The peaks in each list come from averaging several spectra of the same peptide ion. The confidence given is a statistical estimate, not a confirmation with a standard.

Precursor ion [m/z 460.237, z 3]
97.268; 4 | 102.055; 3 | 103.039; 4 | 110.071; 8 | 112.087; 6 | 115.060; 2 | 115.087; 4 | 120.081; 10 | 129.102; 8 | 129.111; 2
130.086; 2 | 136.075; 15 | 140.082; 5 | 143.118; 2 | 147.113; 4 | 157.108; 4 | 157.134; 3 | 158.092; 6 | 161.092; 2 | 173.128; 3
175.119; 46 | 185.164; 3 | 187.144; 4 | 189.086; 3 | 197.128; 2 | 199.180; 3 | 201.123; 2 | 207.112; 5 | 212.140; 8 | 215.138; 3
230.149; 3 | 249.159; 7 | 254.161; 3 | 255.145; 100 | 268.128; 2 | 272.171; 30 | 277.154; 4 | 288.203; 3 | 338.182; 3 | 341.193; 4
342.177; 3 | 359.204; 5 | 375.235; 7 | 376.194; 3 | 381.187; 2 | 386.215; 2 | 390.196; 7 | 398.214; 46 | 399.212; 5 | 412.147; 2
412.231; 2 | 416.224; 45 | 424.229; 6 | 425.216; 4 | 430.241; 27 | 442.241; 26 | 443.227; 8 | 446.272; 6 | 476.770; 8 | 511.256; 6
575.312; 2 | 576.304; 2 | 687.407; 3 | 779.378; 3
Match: LYINADNEASIR
Certainty: very high
Close rivals: none
Formula: C59H95N17O21 | Calculated mass: 1377.6888 Da | Share of listed intensity explained: 19% | Cleavages seen: 5 of 11 | Source protein: Probable acyltransferase FabY (fabY, P0ADQ2) | Protein's organism: Escherichia coli | Order not fixed by the main ion series: L1-Y2, I3-E8
Assignments:
102.055: immonium E
112.087: immonium R-NH3
129.111: immonium R
136.075: immonium Y
157.108: y1-H2O
158.092: y1-NH3
175.119: y1
249.159: a2
277.154: b2
288.203: y2
375.235: y3
446.272: y4

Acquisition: Species: Escherichia coli. Tandem mass spectra were obtained by HCD.